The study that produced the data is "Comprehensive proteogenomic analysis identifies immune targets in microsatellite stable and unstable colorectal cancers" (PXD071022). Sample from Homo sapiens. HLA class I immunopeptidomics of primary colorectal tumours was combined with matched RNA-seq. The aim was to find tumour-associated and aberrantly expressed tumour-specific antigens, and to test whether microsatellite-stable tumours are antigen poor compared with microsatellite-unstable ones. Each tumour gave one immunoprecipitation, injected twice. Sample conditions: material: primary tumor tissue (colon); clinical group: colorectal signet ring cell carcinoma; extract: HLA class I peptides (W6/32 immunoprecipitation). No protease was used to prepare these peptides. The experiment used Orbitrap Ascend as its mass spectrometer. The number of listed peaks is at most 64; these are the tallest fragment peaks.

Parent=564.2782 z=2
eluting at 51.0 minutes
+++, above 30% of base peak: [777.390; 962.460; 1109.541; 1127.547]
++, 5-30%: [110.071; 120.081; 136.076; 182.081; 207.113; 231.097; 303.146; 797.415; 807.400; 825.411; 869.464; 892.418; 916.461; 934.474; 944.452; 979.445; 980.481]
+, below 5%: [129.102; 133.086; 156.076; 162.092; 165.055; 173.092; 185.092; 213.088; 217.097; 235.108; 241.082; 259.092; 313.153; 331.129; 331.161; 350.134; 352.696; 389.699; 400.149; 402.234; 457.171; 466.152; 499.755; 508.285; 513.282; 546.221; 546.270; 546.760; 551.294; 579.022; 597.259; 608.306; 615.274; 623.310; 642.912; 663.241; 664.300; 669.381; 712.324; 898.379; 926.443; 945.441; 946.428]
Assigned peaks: 303.15 = y2+, 513.28 = y4+, 669.38 = y5+, 869.46 = y7+, 499.76 = y8++, 259.09 = b2+, 615.27 = b5+, 712.32 = b6+, 825.41 = b7+, 962.46 = b8+, 241.08 = b2-H2O+, 597.26 = b5-H2O+, 807.40 = b7-H2O+, 944.45 = b8-H2O+, 945.44 = b8-NH3+, 231.10 = a2+, 797.42 = a7+, 934.47 = a8+, 1127.55 = precursor+, 110.07 = immonium H, 120.08 = immonium F
Peptide call: EEAERPLHF - 99%
Elemental formula: C50H74N14O16
Protein: Arf-GAP with Rho-GAP domain, ANK repeat and PH domain-containing protein 1 (ARAP1, Q96P48)
Location: 1229-1237
Protein's organism: Homo sapiens
Measured neutral mass: 1126.542 Da
Order not shown by the fragments: A3-E4
Likely interfering peptide: FSDPERVNY (2+, m/z 563.76): 182.08 = y1+, 235.11 = b2+, 350.13 = b3+, 551.29 = y4+, 777.39 = y6+, 892.42 = y7+, 979.45 = y8+